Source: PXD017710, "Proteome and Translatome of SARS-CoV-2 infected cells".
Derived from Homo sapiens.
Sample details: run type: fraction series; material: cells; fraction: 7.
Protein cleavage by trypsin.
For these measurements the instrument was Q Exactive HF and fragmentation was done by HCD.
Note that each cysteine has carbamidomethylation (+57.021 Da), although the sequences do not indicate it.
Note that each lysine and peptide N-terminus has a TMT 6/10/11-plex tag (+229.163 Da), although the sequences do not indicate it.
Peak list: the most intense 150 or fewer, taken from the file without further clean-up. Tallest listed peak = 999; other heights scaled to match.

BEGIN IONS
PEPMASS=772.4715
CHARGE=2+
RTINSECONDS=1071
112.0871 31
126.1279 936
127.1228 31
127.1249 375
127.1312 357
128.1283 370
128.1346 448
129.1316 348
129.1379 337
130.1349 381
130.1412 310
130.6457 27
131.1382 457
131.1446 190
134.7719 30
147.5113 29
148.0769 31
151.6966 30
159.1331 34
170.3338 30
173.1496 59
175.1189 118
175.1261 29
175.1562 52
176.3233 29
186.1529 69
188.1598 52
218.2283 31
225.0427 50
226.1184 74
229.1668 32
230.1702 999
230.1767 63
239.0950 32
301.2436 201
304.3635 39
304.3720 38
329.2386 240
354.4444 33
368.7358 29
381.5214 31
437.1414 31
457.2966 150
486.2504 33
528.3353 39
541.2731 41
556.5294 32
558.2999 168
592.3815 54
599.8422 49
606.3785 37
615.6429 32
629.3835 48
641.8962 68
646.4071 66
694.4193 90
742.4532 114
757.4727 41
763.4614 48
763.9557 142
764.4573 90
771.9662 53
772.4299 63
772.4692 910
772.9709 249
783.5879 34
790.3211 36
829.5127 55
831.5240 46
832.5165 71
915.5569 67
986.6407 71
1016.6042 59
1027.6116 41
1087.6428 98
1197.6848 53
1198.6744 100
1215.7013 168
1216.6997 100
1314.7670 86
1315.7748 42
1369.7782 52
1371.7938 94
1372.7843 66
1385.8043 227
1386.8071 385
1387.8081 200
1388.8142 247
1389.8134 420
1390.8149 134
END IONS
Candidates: {"VQATKPQASR": 0.99}
Theoretical neutral mass: 1542.9248 Da
Matched intensity: 70%
Backbone bonds with an ion: 8 of 9
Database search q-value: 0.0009
From protein: pre-rRNA 2'-O-ribose RNA methyltransferase FTSJ3 (FTSJ3, Q8IY81)
Residues: 178-187
Protein's organism: Homo sapiens
Order taken from the database: P6-Q7
Ion assignments:
ion	m/z
immonium R-NH3	112.0871
reporter ion	126.1279
reporter ion	127.1228
reporter ion	127.1249
reporter ion	127.1312
reporter ion	128.1283
reporter ion	128.1346
reporter ion	129.1316
reporter ion	129.1379
reporter ion	130.1349
reporter ion	130.1412
reporter ion	131.1382
reporter ion	131.1446
y(1)	175.1189
whole tag	230.1702
a(1)	301.2436
b(1)	329.2386
b(2)	457.2966
b(3)	528.3353
y(5)-NH3	541.2731
y(5)	558.2999
y(9)-NH3^2+	599.8422
b(7)^2+	606.3785
b(4)	629.3835
b(8)^2+	641.8962
precursor-H2O^2+	763.4614
precursor-NH3^2+	763.9557
precursor-NH3^2+ isotope	764.4573
precursor^2+	772.4692
precursor^2+ isotope	772.9709
y(6)	915.5569
b(5)	986.6407
y(7)	1016.6042
y(8)	1087.6428
y(9)-H2O	1197.6848
y(9)-NH3	1198.6744
y(9)	1215.7013
y(9) isotope	1216.6997